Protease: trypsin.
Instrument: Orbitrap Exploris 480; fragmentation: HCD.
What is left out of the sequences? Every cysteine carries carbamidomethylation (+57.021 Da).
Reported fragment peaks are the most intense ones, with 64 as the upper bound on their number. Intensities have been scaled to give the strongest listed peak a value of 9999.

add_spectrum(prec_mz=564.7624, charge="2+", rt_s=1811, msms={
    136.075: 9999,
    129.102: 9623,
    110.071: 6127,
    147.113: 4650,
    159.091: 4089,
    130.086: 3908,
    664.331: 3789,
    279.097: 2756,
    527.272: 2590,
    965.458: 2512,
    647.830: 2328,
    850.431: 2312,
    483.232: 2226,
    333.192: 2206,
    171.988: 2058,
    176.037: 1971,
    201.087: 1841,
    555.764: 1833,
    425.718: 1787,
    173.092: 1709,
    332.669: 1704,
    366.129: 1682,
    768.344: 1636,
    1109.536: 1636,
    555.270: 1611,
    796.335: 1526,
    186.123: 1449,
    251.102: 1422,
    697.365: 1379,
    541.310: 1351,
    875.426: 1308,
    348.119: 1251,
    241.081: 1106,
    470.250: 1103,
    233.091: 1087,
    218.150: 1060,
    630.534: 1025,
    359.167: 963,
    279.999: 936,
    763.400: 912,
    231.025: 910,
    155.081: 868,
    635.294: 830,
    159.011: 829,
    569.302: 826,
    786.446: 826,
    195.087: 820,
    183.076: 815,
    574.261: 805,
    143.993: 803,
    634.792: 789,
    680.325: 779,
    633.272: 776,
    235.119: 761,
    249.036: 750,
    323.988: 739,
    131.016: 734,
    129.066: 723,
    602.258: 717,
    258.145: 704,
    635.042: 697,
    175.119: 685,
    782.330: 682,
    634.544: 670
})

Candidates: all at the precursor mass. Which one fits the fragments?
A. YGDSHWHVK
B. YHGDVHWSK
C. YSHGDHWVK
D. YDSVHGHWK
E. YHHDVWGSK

Answer: D

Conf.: 0.99
Interpreted peaks:
147.113 → y1
333.192 → y2
470.250 → y3
527.272 → y4
664.331 → y5
332.669 → y5 2+
763.400 → y6
850.431 → y7
425.718 → y7 2+
965.458 → y8
483.232 → y8 2+
279.097 → b2
366.129 → b3
602.258 → b5
796.335 → b7
129.102 → y1-H2O
130.086 → y1-NH3
348.119 → b3-H2O
251.102 → a2
574.261 → a5
768.344 → a7
555.764 → precursor-H2O 2+
195.087 → internal HG
110.071 → immonium H
136.075 → immonium Y
159.091 → immonium W